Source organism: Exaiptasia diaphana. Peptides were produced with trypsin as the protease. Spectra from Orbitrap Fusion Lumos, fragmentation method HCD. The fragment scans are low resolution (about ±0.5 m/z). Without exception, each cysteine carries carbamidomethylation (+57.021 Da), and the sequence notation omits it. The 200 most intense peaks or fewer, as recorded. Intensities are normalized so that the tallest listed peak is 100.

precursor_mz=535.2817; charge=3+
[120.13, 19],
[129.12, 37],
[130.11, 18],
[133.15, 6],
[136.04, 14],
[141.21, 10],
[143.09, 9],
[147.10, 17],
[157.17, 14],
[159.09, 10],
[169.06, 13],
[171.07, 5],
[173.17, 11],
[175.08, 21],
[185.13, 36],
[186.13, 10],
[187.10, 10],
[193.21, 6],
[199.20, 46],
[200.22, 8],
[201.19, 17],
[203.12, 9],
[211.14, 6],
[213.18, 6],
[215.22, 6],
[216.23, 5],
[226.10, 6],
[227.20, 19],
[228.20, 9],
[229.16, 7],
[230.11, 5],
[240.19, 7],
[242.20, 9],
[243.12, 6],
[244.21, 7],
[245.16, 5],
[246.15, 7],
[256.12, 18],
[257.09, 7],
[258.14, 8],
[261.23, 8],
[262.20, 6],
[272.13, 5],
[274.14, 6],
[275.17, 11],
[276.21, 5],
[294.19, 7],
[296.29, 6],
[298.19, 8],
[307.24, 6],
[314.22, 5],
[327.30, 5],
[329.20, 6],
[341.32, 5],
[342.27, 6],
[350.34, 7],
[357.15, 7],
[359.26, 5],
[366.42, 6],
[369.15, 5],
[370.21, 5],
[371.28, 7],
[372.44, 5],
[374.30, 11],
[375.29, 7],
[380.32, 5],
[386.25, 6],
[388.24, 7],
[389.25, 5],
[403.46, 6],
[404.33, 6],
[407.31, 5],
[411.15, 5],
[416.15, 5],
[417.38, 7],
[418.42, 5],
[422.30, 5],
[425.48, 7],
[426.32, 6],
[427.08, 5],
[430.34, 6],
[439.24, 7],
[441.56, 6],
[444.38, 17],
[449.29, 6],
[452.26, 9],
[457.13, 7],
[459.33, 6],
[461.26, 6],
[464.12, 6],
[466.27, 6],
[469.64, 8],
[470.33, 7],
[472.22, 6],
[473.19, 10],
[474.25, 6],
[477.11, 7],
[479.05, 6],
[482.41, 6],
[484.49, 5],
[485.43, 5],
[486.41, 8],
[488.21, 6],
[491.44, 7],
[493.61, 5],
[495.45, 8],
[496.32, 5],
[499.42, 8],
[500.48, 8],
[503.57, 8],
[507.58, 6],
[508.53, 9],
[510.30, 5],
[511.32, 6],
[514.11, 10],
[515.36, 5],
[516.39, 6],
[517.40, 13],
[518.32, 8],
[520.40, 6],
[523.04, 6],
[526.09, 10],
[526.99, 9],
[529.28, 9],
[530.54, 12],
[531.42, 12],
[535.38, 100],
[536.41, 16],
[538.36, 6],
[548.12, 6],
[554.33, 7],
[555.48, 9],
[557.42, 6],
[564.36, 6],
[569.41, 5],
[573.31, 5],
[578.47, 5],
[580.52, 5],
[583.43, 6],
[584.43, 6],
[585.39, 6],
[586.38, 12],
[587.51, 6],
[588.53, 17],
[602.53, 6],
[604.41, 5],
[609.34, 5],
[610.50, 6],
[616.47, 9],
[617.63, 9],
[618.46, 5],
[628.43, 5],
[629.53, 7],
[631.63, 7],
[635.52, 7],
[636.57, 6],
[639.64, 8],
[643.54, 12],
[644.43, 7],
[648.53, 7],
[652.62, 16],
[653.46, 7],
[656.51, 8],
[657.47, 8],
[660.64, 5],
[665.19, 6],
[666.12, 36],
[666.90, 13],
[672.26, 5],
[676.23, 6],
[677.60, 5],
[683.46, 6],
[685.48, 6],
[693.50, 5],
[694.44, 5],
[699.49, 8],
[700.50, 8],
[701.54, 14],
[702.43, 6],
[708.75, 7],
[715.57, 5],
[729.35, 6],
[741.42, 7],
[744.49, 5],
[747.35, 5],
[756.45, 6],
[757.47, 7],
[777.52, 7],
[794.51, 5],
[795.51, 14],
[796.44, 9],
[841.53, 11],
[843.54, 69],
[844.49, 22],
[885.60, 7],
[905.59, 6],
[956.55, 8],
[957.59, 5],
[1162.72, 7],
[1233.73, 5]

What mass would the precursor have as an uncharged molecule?
Taking the proton mass 1.00728 off the m/z and then multiplying by 3 gives 1602.823 Da.

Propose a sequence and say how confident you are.
DSAPAEQQELFIKK (secure)

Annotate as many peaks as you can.
y1 +K = 147.10 | y2 +K = 275.17 | y3 +I = 388.24 | y5 +LF = 648.53 | y6 +E = 777.52 | y7 +Q = 905.59 | y9 +EQ = 1162.72 | y10 +A = 1233.73 | y10^2+ = 617.63 | y11^2+ +P = 666.12 | y12^2+ +A = 701.54 | b2 +DS = 203.12 | b3 +A = 274.14 | b7^2+ = 350.34 | b13^2+ = 729.35 | y1-18 = 129.12 | b2-18 = 185.13 | a2 = 175.08 | a3 = 246.15 | y11^3+ or y7-18^2+ = 444.38 | y8^2+ or y4-18 = 517.40 | Imm-F = 120.13

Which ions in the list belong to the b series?
b2, b3, b7 and b13.